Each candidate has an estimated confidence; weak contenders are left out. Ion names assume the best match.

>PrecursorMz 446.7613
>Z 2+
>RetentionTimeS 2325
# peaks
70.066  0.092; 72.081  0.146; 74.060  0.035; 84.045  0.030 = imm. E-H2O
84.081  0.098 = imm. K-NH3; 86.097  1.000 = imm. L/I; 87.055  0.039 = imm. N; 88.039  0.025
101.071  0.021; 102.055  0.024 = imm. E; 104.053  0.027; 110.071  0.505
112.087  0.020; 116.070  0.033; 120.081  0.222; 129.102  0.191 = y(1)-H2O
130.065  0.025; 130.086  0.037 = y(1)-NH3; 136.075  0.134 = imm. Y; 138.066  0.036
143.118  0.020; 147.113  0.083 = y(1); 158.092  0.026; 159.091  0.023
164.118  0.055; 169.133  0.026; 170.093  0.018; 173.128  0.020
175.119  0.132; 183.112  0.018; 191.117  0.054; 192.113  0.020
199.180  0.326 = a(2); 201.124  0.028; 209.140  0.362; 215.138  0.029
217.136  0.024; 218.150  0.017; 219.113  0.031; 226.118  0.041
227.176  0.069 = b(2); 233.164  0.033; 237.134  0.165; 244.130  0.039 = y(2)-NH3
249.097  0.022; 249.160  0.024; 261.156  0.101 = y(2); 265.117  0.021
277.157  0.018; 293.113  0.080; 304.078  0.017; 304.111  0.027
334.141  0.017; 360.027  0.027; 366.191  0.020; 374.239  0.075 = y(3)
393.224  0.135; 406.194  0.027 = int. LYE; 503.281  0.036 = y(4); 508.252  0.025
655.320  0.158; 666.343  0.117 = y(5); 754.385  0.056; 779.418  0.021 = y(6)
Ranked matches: {"LLYEINK": "99%"}
Mods: none
Formula: C42H69N9O12
Monoisotopic mass: 891.5066 Da
Bonds covered: 6 of 6
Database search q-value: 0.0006
Observed mass: 891.508 Da
Probable co-eluting peptide: HVFDAFR/2 at m/z 446.22, with y(1) at 175.119 | b(2) at 237.134 | y(3) at 393.224 | y(4) at 508.252 | y(5) at 655.320 | y(6) at 754.385

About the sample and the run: Source species: Maribacter sp. MAR_2009_72. The sample: strain: MAR_2009_72 (DSM 29384); material: cells; medium: HaHa_100V with 0.3 g/L casamino acids; treatment: galactose; dose: 2 g/L; time: harvest at OD600 0.25. Peptides were generated by digestion with trypsin. Spectra from Q Exactive HF, fragmentation method HCD.